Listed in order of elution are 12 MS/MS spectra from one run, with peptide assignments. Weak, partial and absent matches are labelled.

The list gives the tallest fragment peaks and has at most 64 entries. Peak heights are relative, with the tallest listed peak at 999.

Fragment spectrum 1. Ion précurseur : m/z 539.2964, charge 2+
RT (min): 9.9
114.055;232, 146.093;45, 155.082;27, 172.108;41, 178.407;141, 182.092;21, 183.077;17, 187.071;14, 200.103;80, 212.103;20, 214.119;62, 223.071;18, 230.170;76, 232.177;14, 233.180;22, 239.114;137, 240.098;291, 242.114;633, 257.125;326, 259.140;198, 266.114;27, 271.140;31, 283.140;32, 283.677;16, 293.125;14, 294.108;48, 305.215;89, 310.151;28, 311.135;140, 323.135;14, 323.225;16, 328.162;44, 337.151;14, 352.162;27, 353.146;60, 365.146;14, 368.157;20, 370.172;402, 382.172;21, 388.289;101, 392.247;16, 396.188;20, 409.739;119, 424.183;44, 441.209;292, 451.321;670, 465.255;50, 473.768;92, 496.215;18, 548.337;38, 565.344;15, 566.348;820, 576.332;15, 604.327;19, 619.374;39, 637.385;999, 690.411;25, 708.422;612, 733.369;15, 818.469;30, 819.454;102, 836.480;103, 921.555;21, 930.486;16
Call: [Acetyl]-AQQAADK[TMTpro] - firm
Assignments: 637.385 [y3+] | 566.348 [y2+] | 451.321 [y1+] | 242.114 [b2+] | 708.422 [y4+] | 370.172 [b3+] | 257.125 [int QQ] | 441.209 [b4+] | 114.055 [b1+] | 409.739 [y5-H2O++] | 836.480 [y5+] | 819.454 [y5-NH3+] | 473.768 [y6-H2O++] | 305.215 [intact tag] | 200.103 [int QA] | 214.119 [a2+] | 353.146 [b3-NH3+] | 424.183 [b4-NH3+] | 328.162 [int QQA] | 172.108 [int QA-CO] | 619.374 [y3-H2O+] | 548.337 [y2-H2O+] | 271.140 [int QAA] | 818.469 [y5-H2O+] | 352.162 [b3-H2O+] | 690.411 [y4-H2O+] | 187.071 [int AD]

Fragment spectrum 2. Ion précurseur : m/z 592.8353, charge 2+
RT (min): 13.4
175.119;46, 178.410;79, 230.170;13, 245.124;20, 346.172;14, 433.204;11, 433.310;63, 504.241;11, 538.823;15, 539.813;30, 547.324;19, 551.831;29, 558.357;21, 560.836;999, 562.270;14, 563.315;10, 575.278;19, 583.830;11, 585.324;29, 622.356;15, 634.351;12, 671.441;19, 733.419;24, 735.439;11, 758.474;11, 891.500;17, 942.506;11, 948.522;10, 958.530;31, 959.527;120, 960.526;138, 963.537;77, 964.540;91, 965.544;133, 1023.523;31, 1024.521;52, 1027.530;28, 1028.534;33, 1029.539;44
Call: [TMTpro]-M[Oxidation]VALSTSR - good
Assignments: 560.836 [prec-CH4SO++] | 175.119 [y1+] | 733.419 [y7+] | 558.357 [b3-CH4SO+] | 245.124 [y2-NH3+] | 671.441 [b4-CH4SO+] | 622.356 [b3+] | 346.172 [y3-NH3+] | 634.351 [y6+] | 433.204 [y4-NH3+] | 758.474 [b5-CH4SO+] | 583.830 [prec-H2O++] | 735.439 [b4+] | 563.315 [y5+]

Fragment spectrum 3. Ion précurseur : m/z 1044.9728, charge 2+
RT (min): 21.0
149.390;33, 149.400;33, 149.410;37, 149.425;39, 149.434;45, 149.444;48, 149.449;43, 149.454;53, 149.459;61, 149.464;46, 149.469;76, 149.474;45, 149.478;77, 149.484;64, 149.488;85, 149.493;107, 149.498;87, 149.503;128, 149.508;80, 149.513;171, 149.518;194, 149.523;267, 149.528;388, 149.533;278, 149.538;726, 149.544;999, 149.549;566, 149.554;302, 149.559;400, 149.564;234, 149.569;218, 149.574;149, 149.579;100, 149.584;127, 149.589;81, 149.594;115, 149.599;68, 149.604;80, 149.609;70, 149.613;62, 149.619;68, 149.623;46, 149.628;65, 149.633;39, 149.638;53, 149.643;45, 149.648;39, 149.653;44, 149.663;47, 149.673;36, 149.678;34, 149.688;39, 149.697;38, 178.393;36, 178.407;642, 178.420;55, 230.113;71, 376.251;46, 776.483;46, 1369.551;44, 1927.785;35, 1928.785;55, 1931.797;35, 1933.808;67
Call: [TMTpro]-ASQEGMTAWTEEEC[Carbamidomethyl]R - tentative
Assignments: 376.251 [b1+] | 1369.551 [y11+]

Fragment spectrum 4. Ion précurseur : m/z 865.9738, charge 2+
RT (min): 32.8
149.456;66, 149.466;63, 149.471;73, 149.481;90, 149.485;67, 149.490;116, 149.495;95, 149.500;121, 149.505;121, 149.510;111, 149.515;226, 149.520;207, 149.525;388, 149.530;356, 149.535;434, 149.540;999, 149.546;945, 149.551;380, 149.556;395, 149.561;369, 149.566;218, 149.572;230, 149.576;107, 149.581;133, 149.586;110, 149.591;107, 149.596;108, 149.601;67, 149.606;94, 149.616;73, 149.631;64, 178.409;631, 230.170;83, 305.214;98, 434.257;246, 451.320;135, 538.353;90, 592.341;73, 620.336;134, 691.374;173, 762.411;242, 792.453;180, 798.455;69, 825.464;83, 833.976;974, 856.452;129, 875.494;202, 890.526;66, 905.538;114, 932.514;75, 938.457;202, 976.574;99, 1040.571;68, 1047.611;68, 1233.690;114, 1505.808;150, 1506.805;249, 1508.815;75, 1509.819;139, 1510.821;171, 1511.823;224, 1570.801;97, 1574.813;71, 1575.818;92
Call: [TMTpro]-EWAALGNM[Oxidation]SK[TMTpro] - good
Assignments: 833.976 [prec-CH4SO++] | 434.257 [b1+] | 762.411 [b4+] | 875.494 [b5+] | 792.453 [y5-CH4SO+] | 691.374 [b3+] | 451.320 [y1+] | 620.336 [b2+] | 856.452 [y5+] | 1233.690 [y9-CH4SO+] | 905.538 [y6-CH4SO+] | 976.574 [y7-CH4SO+] | 305.214 [intact tag] | 538.353 [y2+] | 932.514 [b6+] | 592.341 [a2+] | 1040.571 [y7+] | 1047.611 [y8-CH4SO+]

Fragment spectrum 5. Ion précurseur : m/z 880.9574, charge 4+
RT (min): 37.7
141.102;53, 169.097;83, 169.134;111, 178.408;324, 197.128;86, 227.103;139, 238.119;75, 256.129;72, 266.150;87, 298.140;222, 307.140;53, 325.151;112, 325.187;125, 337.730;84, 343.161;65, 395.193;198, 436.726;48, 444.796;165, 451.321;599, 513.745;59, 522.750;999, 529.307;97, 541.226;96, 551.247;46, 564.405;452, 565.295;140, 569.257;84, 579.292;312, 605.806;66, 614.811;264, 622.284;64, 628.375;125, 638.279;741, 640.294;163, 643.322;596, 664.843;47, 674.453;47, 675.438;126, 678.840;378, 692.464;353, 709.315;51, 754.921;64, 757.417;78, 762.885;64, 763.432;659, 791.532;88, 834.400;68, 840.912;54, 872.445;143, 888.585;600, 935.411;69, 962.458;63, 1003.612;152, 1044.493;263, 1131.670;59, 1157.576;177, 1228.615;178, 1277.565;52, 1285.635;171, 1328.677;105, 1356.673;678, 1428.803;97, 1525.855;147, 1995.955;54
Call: [TMTpro]-SHVEDGDIAGAPASSPEAPPAEQDPVQLK[TMTpro] - firm
Assignments: 522.750 [b7++] | 638.279 [int PPAEQD] | 1356.673 [b11+] | 763.432 [y11++] | 888.585 [y5+] | 451.321 [y1+] | 643.322 [b10++] | 564.405 [y2+] | 678.840 [b11++] | 692.464 [y3+] | 579.292 [b8++] | 614.811 [b9++] | 1044.493 [b7+] | 298.140 [int PEA] | 395.193 [int PEAP] | 1228.615 [b9+] | 1157.576 [b8+] | 1285.635 [b10+] | 444.796 [y5++] | 1003.612 [y6+] | 1525.855 [y11+] | 872.445 [b5+] | 227.103 [int PE] | 675.438 [y3-NH3+] | 325.187 [int PVQ] | 628.375 [b3+] | 169.134 [int PV-CO] | 1328.677 [a11+] | 529.307 [b2+] | 1428.803 [y10+] | 541.226 [int PAEQD] | 791.532 [y4+] | 266.150 [int APP] | 197.128 [int PV] | 569.257 [int PASSPE] | 169.097 [int AP] | 757.417 [b4+] | 238.119 [int PAS-H2O] | 256.129 [int PAS] | 605.806 [b9-H2O++] | 343.161 [int PASS] | 754.921 [y11-NH3++] | 762.885 [b13++] | 513.745 [b7-H2O++] | 1131.670 [y7+] | 1995.955 [b18+] | 840.912 [b15-H2O++] | 141.102 [int AP-CO] | 436.726 [b5++] | 674.453 [y3-H2O+]

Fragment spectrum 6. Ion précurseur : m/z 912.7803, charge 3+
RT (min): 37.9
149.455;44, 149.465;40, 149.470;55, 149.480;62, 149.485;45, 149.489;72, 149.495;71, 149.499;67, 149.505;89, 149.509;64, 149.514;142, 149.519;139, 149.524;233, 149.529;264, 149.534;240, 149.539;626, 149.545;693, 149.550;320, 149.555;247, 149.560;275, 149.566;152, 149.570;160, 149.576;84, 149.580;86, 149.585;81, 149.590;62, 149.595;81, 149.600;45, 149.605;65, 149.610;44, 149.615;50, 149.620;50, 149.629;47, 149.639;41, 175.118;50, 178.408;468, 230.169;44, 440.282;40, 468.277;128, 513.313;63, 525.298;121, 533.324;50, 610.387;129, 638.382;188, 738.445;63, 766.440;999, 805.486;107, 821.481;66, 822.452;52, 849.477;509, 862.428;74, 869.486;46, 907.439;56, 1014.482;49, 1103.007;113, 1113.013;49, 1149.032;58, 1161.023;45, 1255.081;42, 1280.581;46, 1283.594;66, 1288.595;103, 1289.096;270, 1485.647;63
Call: [TMTpro]-LDLSAYERPEEDENEEAPVAR - tentative
Assignments: 513.313 [y5+] | 175.118 [y1+] | 533.324 [b2+] | 1014.482 [y9+]

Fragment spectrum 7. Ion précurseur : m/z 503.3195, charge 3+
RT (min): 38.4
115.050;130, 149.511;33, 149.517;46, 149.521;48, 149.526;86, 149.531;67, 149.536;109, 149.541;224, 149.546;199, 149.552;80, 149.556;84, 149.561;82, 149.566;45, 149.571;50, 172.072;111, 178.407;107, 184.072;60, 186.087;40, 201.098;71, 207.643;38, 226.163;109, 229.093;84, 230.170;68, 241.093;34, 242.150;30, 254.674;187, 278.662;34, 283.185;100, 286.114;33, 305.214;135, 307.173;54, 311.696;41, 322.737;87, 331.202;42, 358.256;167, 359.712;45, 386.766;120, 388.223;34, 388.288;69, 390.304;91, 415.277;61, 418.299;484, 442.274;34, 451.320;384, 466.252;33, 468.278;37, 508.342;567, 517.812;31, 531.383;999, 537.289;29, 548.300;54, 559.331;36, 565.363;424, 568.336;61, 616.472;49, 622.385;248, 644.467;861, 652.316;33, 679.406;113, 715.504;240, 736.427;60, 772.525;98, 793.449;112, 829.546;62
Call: [TMTpro]-LILAGGGGGGK[TMTpro] - firm
Assignments: 531.383 [b2+] | 644.467 [b3+] | 508.342 [y2+] | 418.299 [b1+] | 565.363 [y3+] | 451.320 [y1+] | 622.385 [y4+] | 715.504 [b4+] | 254.674 [y2++] | 305.214 [intact tag] | 115.050 [int GG] | 679.406 [y5+] | 793.449 [y7+] | 172.072 [int GGG] | 226.163 [y1++] | 283.185 [y3++] | 772.525 [b5+] | 390.304 [a1+] | 229.093 [int GGGG] | 829.546 [b6+] | 736.427 [y6+] | 616.472 [a3+] | 311.696 [y4++] | 186.087 [int AGG] | 242.150 [int LAG]

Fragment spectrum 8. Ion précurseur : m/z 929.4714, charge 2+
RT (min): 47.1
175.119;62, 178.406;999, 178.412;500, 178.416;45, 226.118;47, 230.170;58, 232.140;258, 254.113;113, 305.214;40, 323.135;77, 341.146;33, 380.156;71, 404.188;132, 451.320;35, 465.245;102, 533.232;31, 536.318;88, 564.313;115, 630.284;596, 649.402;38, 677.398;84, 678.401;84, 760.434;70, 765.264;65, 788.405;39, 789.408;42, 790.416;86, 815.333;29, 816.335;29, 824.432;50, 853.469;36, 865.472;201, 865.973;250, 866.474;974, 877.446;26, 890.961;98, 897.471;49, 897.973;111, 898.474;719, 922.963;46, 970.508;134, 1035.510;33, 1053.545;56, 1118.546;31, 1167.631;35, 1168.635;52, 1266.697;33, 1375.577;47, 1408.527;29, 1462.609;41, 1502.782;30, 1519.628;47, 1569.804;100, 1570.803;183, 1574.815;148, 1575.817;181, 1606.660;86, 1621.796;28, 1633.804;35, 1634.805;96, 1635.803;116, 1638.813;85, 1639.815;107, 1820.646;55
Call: [TMTpro]-C[Carbamidomethyl]VLM[Oxidation]PM[Oxidation]PSLGFNR - good
Assignments: 970.508 [y9-CH4SO+] | 564.313 [b2+] | 465.245 [b1+] | 536.318 [a2+] | 790.416 [y7+] | 677.398 [b3+] | 760.434 [b4-CH4SO+] | 175.119 [y1+] | 824.432 [b4+] | 897.471 [prec-CH4SO++] | 305.214 [intact tag] | 649.402 [a3+]

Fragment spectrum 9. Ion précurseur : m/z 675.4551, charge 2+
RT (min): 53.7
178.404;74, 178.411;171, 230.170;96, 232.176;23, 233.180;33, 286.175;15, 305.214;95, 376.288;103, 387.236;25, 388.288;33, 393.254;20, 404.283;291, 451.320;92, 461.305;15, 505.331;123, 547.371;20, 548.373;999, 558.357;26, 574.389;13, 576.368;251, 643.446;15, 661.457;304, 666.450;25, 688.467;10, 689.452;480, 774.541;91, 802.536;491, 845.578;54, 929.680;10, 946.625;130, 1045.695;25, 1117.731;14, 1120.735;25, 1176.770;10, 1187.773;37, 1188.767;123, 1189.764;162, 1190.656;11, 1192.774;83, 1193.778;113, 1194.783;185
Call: [TMTpro]-ISALIPK[TMTpro] - tentative; else [TMTpro]-IASLIPK[TMTpro] - speculative
Assignments for the leading candidate: 548.373 [y2+] | 802.536 [b5+] | 689.452 [b4+] | 661.457 [y3+] | 576.368 [b3+] | 505.331 [b2+] | 305.214 [intact tag] | 451.320 [y1+] | 774.541 [y4+] | 845.578 [y5+] | 558.357 [b3-H2O+] | 666.450 [prec-H2O++] | 643.446 [y3-H2O+]

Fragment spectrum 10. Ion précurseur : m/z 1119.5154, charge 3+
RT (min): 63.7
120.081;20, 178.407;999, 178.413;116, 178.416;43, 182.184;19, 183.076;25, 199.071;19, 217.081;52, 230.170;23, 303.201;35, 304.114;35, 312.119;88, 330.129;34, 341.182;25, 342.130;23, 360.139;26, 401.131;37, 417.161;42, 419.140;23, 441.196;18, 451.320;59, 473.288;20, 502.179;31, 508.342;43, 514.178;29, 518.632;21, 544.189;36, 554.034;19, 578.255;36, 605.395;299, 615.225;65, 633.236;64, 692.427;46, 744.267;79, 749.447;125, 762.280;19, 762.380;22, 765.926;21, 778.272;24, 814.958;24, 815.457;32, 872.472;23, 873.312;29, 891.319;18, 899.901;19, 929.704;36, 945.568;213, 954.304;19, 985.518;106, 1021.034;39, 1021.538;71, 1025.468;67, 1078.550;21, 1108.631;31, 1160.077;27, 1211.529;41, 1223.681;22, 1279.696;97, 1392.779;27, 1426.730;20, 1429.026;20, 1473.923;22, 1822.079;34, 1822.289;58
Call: [Acetyl]-ASESDTEEFYDAPEDVHLGGGYPVGSPGK[TMTpro] - firm
Assignments: 605.395 [y3+] | 945.568 [y7+] | 749.447 [y5+] | 985.518 [y17++] | 1279.696 [y11+] | 312.119 [b3-H2O+] | 744.267 [b7-H2O+] | 1021.538 [y18++ isotope] | 615.225 [b6-H2O+] | 633.236 [b6+] | 451.320 [y1+] | 217.081 [int SE] | 692.427 [y4+] | 508.342 [y2+] | 417.161 [b4+] | 1021.034 [y18++] | 578.255 [int PEDVH] | 304.114 [int SES] | 303.201 [y3++] | 330.129 [b3+] | 815.457 [y14++ isotope] | 1108.631 [y8+] | 514.178 [b5-H2O+] | 873.312 [b8-H2O+] | 1160.077 [y20++] | 1392.779 [y12+] | 360.139 [int TEE] | 183.076 [b2-H2O+] | 341.182 [int PVGS] | 814.958 [y14++] | 342.130 [int PED] | 419.140 [int SESD] | 872.472 [y15++] | 1078.550 [y19++] | 120.081 [immonium F] | 473.288 [y7++] | 762.280 [b7+] | 199.071 [int SE-H2O] | 441.196 [int PEDV] | 891.319 [b8+]

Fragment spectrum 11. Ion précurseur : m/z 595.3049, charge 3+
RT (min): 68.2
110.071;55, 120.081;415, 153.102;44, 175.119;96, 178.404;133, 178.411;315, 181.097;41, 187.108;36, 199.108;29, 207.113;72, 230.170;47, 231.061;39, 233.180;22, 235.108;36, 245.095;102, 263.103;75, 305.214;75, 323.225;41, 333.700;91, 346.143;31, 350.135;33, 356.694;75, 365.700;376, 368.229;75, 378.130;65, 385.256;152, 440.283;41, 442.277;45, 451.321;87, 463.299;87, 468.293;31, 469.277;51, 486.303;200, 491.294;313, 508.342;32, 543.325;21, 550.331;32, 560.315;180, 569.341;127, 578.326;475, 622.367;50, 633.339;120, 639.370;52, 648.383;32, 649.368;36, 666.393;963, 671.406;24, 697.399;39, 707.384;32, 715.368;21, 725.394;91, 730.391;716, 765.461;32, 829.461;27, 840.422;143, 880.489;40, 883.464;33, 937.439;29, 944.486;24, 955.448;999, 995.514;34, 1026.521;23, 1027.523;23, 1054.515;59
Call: [TMTpro]-WSFDDVPM[Oxidation]TPLR - firm
Assignments: 955.448 [b5+] | 666.393 [y6-CH4SO+] | 730.391 [y6+] | 578.326 [b2+] | 120.081 [immonium F] | 365.700 [y6++] | 491.294 [b1+] | 486.303 [y4+] | 560.315 [b2-H2O+] | 385.256 [y3+] | 840.422 [b4+] | 569.341 [y5-CH4SO+] | 633.339 [y5+] | 245.095 [int PM[Oxidation]] | 175.119 [y1+] | 333.700 [y6-CH4SO++] | 725.394 [b3+] | 463.299 [a1+] | 356.694 [y6-H2O++] | 305.214 [intact tag] | 368.229 [y3-NH3+] | 263.103 [int FD] | 207.113 [int SF-CO] | 378.130 [int FDD] | 1054.515 [b6+] | 469.277 [y4-NH3+] | 181.097 [int TP-H2O] | 880.489 [y8-CH4SO+] | 697.399 [a3+] | 231.061 [int DD] | 235.108 [int SF] | 995.514 [y9-CH4SO+] | 350.135 [int SFD] | 707.384 [b3-H2O+] | 765.461 [y7-CH4SO+] | 550.331 [a2+] | 468.293 [y4-H2O+] | 346.143 [int PM[Oxidation]T] | 199.108 [int TP] | 937.439 [b5-H2O+] | 829.461 [y7+] | 944.486 [y8+] | 1027.523 [a6+ isotope] | 1026.521 [a6+]

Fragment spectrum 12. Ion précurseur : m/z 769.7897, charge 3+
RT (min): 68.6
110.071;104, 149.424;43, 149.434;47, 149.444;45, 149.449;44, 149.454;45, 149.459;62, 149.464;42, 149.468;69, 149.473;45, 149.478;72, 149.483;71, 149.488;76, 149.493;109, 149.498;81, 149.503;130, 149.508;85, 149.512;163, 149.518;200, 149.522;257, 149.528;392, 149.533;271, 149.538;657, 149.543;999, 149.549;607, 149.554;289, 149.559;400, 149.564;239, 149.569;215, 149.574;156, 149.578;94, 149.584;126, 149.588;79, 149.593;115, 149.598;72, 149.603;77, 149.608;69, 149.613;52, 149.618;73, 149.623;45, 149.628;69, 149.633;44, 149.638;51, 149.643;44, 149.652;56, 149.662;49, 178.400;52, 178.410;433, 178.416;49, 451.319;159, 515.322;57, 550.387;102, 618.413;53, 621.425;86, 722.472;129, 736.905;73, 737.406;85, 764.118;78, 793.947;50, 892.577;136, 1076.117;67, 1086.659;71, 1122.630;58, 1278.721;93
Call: [TMTpro]-SLLSSASATVGHGLTAVK[TMTpro] - good
Assignments: 451.319 [y1+] | 892.577 [y6+] | 722.472 [y4+] | 110.071 [immonium H] | 550.387 [y2+] | 1278.721 [b11+] | 621.425 [y3+] | 737.406 [b13++ isotope] | 764.118 [prec-NH3+++] | 736.905 [b13++] | 1086.659 [y8+] | 1122.630 [b9+] | 515.322 [y7++] | 618.413 [b3+]

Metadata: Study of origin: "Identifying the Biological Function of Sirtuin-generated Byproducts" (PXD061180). Taxonomy: Homo sapiens. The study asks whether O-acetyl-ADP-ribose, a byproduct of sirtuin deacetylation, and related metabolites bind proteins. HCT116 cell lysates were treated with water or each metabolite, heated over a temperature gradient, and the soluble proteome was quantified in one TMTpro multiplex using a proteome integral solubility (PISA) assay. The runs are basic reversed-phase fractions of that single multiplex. The sample: strain: HCT116; material: cell lysate; extract: soluble fraction after 48-58 °C heat gradient; multiplexed treatments: water control, O-acetyl-ADP-ribose, ADP-ribose, nicotinamide, NAD, AMP (1 mM each). The peptides result from digestion with trypsin. Fragmentation by HCD; spectra measured on Orbitrap Fusion Lumos.